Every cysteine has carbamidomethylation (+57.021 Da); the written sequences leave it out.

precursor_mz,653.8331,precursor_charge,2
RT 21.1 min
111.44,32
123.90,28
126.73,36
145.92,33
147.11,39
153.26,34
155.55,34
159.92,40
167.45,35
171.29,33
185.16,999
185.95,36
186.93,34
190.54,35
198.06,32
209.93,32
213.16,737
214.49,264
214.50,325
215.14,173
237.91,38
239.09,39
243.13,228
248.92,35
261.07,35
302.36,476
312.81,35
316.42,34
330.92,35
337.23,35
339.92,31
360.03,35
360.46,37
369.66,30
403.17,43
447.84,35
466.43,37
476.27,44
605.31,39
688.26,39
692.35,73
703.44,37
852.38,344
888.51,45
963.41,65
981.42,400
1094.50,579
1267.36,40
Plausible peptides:
#1 LVIECSETVEK - high
Monoisotopic mass: 1305.6486 Da; Mass error: +2.3 ppm; Intensity explained: 63%; Bond coverage: 7 of 10; Residues the ladder does not order: L1-V2, T8-E10
Ions assigned:
* 147.11 = y(1) +K
* 476.27 = y(4) +TVE
* 605.31 = y(5) +E
* 692.35 = y(6) +S
* 852.38 = y(7) +C
* 981.42 = y(8) +E
* 1094.50 = y(9) +I
* 213.16 = b(2) +LV
* 963.41 = y(8)-H2O
* 185.16 = a(2)
* 215.14 = internal IE-CO
* 243.13 = internal IE
* 403.17 = internal IEC

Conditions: Material from Legionella pneumophila was analysed. Proteins were subjected to digestion with trypsin. Instrument: Q Exactive, HCD.